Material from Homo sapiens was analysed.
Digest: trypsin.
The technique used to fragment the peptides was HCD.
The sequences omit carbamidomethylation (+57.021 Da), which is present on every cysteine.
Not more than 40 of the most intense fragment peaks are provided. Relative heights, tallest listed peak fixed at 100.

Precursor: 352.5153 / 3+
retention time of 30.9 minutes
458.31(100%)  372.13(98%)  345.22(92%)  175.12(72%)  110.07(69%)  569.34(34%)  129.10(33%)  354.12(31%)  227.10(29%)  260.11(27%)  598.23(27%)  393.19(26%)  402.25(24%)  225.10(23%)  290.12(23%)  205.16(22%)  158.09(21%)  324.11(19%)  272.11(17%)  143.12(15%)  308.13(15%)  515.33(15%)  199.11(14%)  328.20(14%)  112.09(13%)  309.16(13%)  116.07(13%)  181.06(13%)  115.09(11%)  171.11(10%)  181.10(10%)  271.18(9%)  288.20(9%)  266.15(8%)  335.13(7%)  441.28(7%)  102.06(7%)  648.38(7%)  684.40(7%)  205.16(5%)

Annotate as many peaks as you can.
102.06 is imm. E, 110.07 is imm. H, 112.09 is imm. R-NH3, 143.12 is int LG-CO, 158.09 is y1-NH3+, 171.11 is int LG, 175.12 is y1+, 199.11 is int PE-CO, 225.10 is b2+, 227.10 is int PE, 271.18 is y2-NH3+, 288.20 is y2+, 308.13 is b3-CH4SO+, 328.20 is y3-NH3+, 345.22 is y3+, 354.12 is b3-H2O+, 372.13 is b3+, 441.28 is y4-NH3+, 458.31 is y4+, 569.34 is y5-H2O+, 598.23 is b5+, 684.40 is y6+

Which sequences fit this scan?
HSM[Oxidation]PELGLR (99%)

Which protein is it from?
Prickle planar cell polarity protein 3 (PRICKLE3, O43900), residues 436 to 444.

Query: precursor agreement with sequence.
Theoretical m/z 352.5149; mass error +1.0 ppm.

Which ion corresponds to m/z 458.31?
The ion at m/z 458.31 is y4+, corresponding to the last 4 residues (LGLR), charge 1+.

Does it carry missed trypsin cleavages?
There are none.